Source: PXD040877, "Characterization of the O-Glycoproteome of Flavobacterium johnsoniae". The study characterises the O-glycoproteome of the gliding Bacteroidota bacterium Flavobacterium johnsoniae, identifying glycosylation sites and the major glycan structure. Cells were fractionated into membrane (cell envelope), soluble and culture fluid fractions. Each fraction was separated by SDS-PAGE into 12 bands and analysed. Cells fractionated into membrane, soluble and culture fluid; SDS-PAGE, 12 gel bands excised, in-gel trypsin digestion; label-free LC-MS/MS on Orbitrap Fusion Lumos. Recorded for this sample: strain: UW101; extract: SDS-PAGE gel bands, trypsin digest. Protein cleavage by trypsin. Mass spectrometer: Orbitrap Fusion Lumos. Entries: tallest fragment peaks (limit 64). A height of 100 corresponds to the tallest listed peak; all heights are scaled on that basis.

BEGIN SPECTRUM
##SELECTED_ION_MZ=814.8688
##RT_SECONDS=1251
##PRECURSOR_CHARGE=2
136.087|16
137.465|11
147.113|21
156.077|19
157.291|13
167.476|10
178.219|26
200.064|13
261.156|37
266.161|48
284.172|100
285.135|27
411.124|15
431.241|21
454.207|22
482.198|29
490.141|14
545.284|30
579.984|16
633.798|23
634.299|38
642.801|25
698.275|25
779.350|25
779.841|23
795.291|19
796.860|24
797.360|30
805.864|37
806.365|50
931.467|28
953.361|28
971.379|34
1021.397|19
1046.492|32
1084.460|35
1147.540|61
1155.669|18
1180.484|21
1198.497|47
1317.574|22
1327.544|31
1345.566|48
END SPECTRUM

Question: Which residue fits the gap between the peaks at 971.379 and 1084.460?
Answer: It works out to 113.081, which fits leucine or isoleucine (L/I) (residue mass 113.084).

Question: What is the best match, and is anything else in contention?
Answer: ATGDHTDDGTINFHK
Conf.: 99%

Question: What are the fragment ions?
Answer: [(147.113, "y1 +K"), (284.172, "y2 +H"), (431.241, "y3 +F"), (545.284, "y4 +N"), (931.467, "y8"), (1046.492, "y9 +D"), (1147.540, "y10 +T"), (642.801, "y11²⁺ +H"), (779.350, "y14²⁺ +TGD"), (482.198, "b5"), (698.275, "b7 +TD"), (971.379, "b10 +DGT"), (1084.460, "b11 +I"), (1198.497, "b12 +N"), (1345.566, "b13 +F"), (266.161, "y2-H2O"), (633.798, "y11-H2O²⁺"), (795.291, "b8-H2O"), (953.361, "b10-H2O"), (1180.484, "b12-H2O"), (1327.544, "b13-H2O"), (454.207, "a5"), (1317.574, "a13"), (805.864, "precursor-H2O²⁺"), (806.365, "precursor-NH3²⁺"), (285.135, "internal FH")]

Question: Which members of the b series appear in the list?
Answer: b5, b7, b10, b11, b12 and b13.

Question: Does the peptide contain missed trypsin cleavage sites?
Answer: Zero missed sites.

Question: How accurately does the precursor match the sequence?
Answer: The calculated value is m/z 814.8686, and the resulting error is +0.2 ppm.